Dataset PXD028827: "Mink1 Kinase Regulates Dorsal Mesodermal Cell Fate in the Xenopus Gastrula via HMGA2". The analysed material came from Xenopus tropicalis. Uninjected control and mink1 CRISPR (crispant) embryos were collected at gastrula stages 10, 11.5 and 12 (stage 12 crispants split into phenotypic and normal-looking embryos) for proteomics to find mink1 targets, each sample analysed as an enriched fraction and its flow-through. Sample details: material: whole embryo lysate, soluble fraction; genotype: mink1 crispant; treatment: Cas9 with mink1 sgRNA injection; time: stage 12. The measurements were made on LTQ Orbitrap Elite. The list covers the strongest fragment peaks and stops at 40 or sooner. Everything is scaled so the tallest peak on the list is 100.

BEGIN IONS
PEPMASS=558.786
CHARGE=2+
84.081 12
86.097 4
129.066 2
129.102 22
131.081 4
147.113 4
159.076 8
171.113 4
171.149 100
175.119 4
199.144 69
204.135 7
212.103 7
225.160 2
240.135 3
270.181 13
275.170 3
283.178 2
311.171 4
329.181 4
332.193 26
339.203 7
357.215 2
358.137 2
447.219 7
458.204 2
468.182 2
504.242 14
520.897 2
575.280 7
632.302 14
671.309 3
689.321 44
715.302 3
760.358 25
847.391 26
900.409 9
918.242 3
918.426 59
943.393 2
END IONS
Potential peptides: {"VVASAGGAGN[+0.9840]GAGK": "99%"}
Molecular formula: C45H77N15O18 | Backbone bonds with an ion: 12 of 13 | Observed mass: 1115.557 Da | Order taken from the database: none
Annotated peaks:
  84.081 imm. K-NH3
  129.066 internal AG
  129.102 y1-H2O
  131.081 internal AS-CO
  147.113 y1
  159.076 internal AS
  171.113 internal VA
  171.149 a2
  199.144 b2
  204.135 y2
  270.181 b3
  275.170 y3
  329.181 internal VASA
  332.193 y4
  339.203 b4-H2O
  357.215 b4
  447.219 y5
  504.242 y6
  575.280 y7
  632.302 y8
  689.321 y9
  760.358 y10
  847.391 y11
  918.426 y12